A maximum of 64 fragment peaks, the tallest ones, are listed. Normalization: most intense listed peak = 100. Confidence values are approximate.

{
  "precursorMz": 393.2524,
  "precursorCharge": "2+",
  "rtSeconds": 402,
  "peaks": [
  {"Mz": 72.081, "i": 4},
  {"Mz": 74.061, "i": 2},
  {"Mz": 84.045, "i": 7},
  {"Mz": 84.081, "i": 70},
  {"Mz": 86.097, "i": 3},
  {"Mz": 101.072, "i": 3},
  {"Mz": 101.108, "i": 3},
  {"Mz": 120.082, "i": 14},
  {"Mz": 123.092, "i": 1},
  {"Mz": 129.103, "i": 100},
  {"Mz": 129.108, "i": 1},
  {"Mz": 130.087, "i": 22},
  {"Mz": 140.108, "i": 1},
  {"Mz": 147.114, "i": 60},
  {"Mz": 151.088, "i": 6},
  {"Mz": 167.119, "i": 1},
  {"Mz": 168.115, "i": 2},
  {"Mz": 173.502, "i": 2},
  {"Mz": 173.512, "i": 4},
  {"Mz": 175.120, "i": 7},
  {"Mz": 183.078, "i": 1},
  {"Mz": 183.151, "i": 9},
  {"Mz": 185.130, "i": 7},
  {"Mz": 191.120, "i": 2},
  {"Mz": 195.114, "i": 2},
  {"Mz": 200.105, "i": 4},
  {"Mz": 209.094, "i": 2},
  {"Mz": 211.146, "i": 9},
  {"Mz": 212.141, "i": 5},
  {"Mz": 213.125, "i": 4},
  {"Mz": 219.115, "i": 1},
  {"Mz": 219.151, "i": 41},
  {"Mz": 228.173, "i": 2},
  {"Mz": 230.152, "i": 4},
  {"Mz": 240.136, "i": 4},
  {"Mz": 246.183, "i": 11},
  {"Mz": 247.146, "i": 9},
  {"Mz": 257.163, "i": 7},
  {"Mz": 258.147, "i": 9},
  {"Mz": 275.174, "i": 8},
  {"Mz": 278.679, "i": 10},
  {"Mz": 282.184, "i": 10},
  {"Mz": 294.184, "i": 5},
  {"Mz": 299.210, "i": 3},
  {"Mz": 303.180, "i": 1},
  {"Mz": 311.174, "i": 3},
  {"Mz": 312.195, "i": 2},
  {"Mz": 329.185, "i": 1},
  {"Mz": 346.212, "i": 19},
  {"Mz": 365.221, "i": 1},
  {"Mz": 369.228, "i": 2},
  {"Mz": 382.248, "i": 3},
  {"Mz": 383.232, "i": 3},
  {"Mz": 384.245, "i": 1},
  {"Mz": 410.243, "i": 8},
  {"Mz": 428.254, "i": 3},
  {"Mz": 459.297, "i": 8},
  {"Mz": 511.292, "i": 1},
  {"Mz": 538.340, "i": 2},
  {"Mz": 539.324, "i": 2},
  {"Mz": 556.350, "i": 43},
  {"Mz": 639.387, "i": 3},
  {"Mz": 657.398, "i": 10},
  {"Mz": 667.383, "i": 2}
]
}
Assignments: 147.114 [y1], 275.174 [y2], 346.212 [y3], 459.297 [y4], 556.350 [y5], 278.679 [y5++], 657.398 [y6], 230.152 [b2], 639.387 [b6], 129.103 [y1-H2O], 130.087 [y1-NH3], 257.163 [y2-H2O], 258.147 [y2-NH3], 329.185 [y3-NH3], 539.324 [y5-NH3], 212.141 [b2-H2O], 213.125 [b2-NH3], 101.108 [a1], 299.210 [a3], 384.245 [prec-H2O++], 282.184 [int(PLA)], 294.184 [int(TPL-H2O)], 312.195 [int(TPL)], 383.232 [int(TPLA)], 410.243 [int(PLAQ)], 74.061 [imm. T], 84.045 [imm. Q-NH3], 84.081 [imm. K-NH3], 86.097 [imm. L/I], 101.072 [imm. Q]
Sequence: KTPLAQK - 99%
PTMs: none
Calculated mass: 784.4807 Da
Bonds covered: 6 of 6
Protein: Large ribosomal subunit protein uL3 (RPL3, P14126)
Protein's organism: Saccharomyces cerevisiae
Measured neutral mass: 784.490 Da
Order not fixed by the main ion series: none

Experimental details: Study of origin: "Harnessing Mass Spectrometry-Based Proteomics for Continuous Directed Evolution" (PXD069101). Sample origin: Saccharomyces cerevisiae. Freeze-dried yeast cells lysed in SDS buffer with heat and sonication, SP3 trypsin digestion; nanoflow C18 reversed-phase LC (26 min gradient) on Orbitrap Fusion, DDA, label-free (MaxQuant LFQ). Conditions of this sample: method: nano C18 LC, Orbitrap Fusion DDA, label-free. The digestion used trypsin. Fragmentation mode: HCD.